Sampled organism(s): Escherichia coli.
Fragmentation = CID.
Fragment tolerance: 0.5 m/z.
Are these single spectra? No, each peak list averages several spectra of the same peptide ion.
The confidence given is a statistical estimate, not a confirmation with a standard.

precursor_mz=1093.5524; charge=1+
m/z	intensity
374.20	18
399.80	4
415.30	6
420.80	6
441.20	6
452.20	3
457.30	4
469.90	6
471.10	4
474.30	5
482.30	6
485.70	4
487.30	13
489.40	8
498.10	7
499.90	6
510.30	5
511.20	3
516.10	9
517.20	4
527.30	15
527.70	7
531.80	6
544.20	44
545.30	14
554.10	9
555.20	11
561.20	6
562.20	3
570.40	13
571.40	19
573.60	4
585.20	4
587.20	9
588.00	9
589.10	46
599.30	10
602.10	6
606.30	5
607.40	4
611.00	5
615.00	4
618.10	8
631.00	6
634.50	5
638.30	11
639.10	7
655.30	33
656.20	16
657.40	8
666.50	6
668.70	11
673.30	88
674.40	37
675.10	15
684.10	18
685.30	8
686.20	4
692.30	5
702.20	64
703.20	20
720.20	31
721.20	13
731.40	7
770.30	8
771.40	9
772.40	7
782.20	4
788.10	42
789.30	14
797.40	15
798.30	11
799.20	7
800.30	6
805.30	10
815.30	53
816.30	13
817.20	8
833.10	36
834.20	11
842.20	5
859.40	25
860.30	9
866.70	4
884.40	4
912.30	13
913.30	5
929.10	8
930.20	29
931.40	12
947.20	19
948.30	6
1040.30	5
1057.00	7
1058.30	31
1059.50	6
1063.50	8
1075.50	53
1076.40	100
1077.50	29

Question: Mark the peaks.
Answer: 374.20 y_3, 487.30 y_4, 544.20 y_5, 673.30 y_6, 788.10 y_7, 859.40 y_8, 720.20 b_7, 833.10 b_8, 947.20 b_9, 655.30 y_6-18, 770.30 y_7-18, 589.10 b_6-18, 702.20 b_7-18, 815.30 b_8-18, 805.30 a_8, 1075.50 parent-18, 1076.40 parent-17, 545.30 y_5 13C, 656.20 y_6-18 13C, 674.40 y_6 13C, 703.20 b_7-18 13C, 721.20 b_7 13C, 816.30 b_8-18 13C, 834.20 b_8 13C, 860.30 y_8 13C, 948.30 b_9 13C

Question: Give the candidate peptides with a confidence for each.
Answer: {"SFADEGLLNK": 0.99}